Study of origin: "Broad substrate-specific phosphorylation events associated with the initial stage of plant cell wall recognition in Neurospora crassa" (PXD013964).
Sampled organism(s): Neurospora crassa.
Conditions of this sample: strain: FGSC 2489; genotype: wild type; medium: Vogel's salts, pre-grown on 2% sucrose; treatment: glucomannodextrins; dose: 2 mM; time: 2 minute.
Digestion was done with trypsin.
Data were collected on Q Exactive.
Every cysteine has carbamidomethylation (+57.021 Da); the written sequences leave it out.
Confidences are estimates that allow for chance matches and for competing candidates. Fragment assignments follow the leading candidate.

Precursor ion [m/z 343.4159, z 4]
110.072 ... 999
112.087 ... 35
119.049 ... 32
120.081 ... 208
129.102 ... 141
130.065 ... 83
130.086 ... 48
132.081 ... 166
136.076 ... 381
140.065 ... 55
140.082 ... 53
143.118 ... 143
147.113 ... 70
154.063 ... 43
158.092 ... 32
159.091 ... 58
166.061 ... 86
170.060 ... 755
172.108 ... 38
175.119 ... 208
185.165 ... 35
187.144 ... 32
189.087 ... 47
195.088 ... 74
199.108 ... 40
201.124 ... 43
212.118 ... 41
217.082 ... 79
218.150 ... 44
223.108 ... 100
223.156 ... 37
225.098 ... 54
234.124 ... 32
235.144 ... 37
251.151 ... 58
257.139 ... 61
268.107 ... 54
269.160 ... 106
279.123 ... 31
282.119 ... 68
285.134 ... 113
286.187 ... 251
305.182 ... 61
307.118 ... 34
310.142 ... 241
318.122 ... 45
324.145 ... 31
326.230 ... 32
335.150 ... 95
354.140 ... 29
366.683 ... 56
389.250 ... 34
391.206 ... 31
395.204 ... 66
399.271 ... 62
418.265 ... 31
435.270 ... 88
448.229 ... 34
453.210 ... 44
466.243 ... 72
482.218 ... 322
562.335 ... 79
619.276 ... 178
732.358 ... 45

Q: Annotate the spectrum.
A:
175.119 y1
335.150 y2
482.218 y3
619.276 y4
310.142 y4 2+
732.358 y5
366.683 y5 2+
324.145 b2
158.092 y1-NH3
318.122 y2-NH3
354.140 internal-HSE
453.210 internal-HSEV
110.072 H immonium
112.087 R-NH3 immonium
120.081 F immonium
159.091 W immonium

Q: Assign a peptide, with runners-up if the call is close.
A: WHSEVLHFCR
P(correct): 0.99
Other candidates: none